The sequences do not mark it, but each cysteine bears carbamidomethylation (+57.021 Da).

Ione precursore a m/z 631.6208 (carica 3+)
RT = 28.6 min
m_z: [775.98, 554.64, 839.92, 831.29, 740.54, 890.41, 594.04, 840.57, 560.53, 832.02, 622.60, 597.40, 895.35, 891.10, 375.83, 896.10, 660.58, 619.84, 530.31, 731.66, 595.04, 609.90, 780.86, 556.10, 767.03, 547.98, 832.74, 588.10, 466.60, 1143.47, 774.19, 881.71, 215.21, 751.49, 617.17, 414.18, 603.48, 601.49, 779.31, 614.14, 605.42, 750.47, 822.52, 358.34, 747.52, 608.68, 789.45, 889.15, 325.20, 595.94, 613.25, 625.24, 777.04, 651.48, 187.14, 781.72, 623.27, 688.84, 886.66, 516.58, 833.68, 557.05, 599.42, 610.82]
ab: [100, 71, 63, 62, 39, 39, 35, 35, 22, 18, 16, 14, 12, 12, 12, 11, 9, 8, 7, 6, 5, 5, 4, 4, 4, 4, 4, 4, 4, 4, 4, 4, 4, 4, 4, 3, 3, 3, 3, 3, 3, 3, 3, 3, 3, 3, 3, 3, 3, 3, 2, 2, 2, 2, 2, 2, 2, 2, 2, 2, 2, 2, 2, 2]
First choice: ITQACMEGHDFHEGVR[+6.0201]
Certainty: very strong
Molecular formula: C72[13C]6H119N25O26S2; Monoisotopic mass: 1891.8401 Da; Precursor error: +0.3 ppm; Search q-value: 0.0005; Protein: 3-hydroxyisobutyryl-CoA hydrolase, mitochondrial (Hibch, Q8QZS1); Protein positions: 331-346; Organism: Mus musculus
Peak annotations: y5 603.48, y6 750.47, y6++ 375.83, y9++ 530.31, y11++ 660.58, y12++ 740.54, y13++ 775.98, y14++ 839.92, y14+++ 560.53, y15++ 890.41, y15+++ 594.04, b2 215.21, b4 414.18, b10 1143.47, b3-H2O 325.20, a2 187.14

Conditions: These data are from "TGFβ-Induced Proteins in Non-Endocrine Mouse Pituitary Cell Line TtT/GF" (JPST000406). Derived from Mus musculus. Conditions of this sample: strain: TtT/GF; material: cultured cells; silac mix: vehicle (light) and TGFβ (heavy); fraction: fraction 9. Cleaved with trypsin. Instrument: LTQ Orbitrap. MS2 resolution: low (0.5 m/z tolerance).